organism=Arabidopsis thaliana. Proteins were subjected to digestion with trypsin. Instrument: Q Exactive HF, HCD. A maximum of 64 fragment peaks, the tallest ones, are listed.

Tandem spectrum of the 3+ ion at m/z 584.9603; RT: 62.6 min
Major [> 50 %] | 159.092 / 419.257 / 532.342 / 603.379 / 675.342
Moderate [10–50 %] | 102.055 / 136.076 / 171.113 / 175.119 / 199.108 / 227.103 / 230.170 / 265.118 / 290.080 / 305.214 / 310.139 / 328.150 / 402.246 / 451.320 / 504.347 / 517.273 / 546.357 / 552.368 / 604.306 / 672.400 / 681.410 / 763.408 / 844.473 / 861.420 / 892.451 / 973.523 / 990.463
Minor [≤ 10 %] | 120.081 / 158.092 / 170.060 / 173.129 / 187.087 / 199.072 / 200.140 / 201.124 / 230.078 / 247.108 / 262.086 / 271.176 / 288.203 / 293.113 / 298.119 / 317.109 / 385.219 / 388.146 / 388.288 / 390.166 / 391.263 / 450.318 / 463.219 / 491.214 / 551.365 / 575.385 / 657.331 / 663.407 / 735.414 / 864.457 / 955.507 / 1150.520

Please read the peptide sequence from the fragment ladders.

With a charge of 3+, the precursor at m/z 584.9603 amounts to 1751.859 Da as a neutral molecule.

With water plus a proton (19.018) as the starting point, the y ladder from the C-terminus reads:
y1 175.119: +156.101 = R
y2 288.203: +113.084 = L/I
y3 402.246: +114.043 = N
y4 517.273: +115.027 = D
y5 604.306: +87.033 = S
y6 675.342: +71.036 = A
y7 861.420: +186.078 = W
y8 990.463: +129.043 = E
Remaining mass between the last y ion and MH+: 762.40 = residues not identified by this step

b series, reading in from the N-terminus, initial value a proton (1.007):
b1 419.257: +418.250 = N with the terminal +304.21
b2 532.342: +113.085 = L/I
b3 603.379: +71.037 = A
b4 763.408: +160.029 = C(+57.02)
b5 892.451: +129.043 = E

We match the spectrum to [TMTpro]-NLAC[Carbamidomethyl]EWASDNIR, calculated mass 1751.859 Da. Telling L from I takes more than these masses.

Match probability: 0.99
Ion assignments: 102.055 (imm. E), 158.092 (y1-NH3), 159.092 (imm. W), 175.119 (y1), 230.078 (int(DN)), 262.086 (int(C[Carbamidomethyl]E-CO)), 271.176 (y2-NH3), 288.203 (y2), 290.080 (int(C[Carbamidomethyl]E)), 305.214 (intact tag), 317.109 (int(SDN)), 385.219 (y3-NH3), 388.146 (int(ASDN)), 391.263 (a1), 402.246 (y3), 419.257 (b1), 504.347 (a2), 517.273 (y4), 532.342 (b2), 575.385 (a3), 603.379 (b3), 604.306 (y5), 657.331 (y6-H2O), 675.342 (y6), 735.414 (a4), 763.408 (b4), 861.420 (y7), 864.457 (a5), 892.451 (b5), 990.463 (y8)